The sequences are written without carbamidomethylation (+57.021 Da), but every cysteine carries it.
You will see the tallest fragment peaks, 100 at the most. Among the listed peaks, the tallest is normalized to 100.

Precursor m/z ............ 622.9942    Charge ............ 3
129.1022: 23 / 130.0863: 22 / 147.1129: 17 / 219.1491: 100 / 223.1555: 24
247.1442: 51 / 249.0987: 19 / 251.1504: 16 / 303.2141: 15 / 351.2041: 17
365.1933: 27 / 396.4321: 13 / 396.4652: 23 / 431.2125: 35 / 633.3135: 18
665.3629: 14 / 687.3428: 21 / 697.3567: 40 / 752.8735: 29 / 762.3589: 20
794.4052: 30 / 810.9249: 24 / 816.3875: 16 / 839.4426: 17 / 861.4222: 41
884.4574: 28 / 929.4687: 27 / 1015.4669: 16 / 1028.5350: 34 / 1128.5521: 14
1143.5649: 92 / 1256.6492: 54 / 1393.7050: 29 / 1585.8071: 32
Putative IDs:
  VFVQHIDVLENSLGFK with a sodium ion in place of a proton (+21.982 Da) (unlocalised), probability 90%
Peak identities:
147.1129  y1
351.2041  y3
665.3629  y6
816.3875  y7
929.4687  y8
1028.5350  y9
1143.5649  y10
1256.6492  y11
1393.7050  y12
697.3567  y12++
810.9249  y14++
884.4574  y15++
247.1442  b2
839.4426  b7
129.1022  y1-H2O
130.0863  y1-NH3
752.8735  y13-NH3++
219.1491  a2
223.1555  int(HI-CO)
251.1504  int(HI)
365.1933  int(VQH)

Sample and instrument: Sample: Rattus norvegicus. Conditions of this sample: method: nanoLC-MS/MS, data-dependent acquisition, label-free. Digestion protease: trypsin.